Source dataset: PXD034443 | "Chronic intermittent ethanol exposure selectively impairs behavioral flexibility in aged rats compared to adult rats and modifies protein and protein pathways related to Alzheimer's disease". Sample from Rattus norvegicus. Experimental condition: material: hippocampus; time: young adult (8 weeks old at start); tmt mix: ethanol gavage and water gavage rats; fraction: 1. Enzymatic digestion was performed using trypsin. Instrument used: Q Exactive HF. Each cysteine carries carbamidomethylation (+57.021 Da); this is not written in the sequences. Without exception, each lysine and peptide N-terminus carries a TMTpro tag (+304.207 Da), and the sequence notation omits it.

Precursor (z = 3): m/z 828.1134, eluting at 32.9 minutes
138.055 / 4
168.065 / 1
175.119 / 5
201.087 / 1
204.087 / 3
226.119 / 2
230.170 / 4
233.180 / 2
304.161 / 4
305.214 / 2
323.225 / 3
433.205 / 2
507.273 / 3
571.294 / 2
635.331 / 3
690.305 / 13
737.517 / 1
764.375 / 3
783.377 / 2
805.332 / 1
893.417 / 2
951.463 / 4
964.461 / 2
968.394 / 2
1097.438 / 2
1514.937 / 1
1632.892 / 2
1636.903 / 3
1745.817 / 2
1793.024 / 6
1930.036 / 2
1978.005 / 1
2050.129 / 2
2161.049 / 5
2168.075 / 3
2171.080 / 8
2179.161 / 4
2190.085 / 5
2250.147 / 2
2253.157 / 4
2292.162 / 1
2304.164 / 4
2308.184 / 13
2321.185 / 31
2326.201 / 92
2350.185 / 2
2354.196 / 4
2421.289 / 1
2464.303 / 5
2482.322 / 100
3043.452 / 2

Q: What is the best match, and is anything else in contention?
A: KSKEEYDQEEER
How sure: 99%

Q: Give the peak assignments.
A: [(175.119, "y1"), (304.161, "y2"), (305.214, "cleaved tag"), (433.205, "y3"), (690.305, "y5"), (737.517, "b1"), (805.332, "y6"), (968.394, "y7"), (1097.438, "y8"), (1514.937, "b5"), (1745.817, "y11"), (1793.024, "b7"), (2050.129, "b9"), (2179.161, "b10"), (2482.322, "p")]